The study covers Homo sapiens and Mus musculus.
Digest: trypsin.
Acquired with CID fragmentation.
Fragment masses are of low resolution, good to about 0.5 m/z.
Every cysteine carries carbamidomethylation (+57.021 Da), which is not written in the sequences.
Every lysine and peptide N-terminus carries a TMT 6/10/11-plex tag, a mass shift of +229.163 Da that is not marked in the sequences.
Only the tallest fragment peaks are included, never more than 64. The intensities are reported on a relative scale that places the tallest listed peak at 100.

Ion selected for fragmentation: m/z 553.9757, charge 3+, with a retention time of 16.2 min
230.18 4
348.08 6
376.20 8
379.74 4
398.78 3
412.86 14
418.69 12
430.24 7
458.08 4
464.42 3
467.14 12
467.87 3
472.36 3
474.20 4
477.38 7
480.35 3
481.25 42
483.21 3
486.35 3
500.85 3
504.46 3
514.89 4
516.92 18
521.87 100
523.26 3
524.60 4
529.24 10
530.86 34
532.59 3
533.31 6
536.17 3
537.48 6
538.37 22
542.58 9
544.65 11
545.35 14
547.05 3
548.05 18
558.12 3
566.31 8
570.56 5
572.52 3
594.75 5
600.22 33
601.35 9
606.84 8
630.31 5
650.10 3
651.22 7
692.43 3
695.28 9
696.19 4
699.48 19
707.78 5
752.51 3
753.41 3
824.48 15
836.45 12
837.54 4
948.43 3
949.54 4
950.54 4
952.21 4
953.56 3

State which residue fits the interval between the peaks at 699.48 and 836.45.
Taking the difference yields 136.97, in agreement with histidine (H), residue mass 137.06.

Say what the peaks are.
y5 = 529.24 | y6 +A = 600.22 | y7 +V = 699.48 | y8 +H = 836.45 | y8^2+ = 418.69 | y9^2+ +E = 483.21 | b2 +AE = 430.24 | b4 +QH = 695.28 | b5 +E = 824.48 | b5^2+ = 412.86 | b6^2+ +H = 481.25 | b7^2+ +V = 530.86 | b8^2+ +A = 566.31 | b9^2+ +G = 594.75 | y11-H2O^2+ = 606.84 | b7-H2O^2+ = 521.87 | precursor-H2O^3+ = 548.05 | y6 13C = 601.35 | b4 13C = 696.19 | y8 13C = 837.54

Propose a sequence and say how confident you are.
AEQHEHVAGLLAR (99%)

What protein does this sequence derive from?
Death-associated protein kinase 1 (Dapk1, Q80YE7, Mus musculus), residues 652 to 664.

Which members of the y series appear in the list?
y5, y6, y7, y8 and y9.

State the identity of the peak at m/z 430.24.
m/z 430.24 corresponds to b2, i.e. the first 2 residues (AE), charge 1+.

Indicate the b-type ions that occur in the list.
b2, b4, b5, b6, b7, b8 and b9.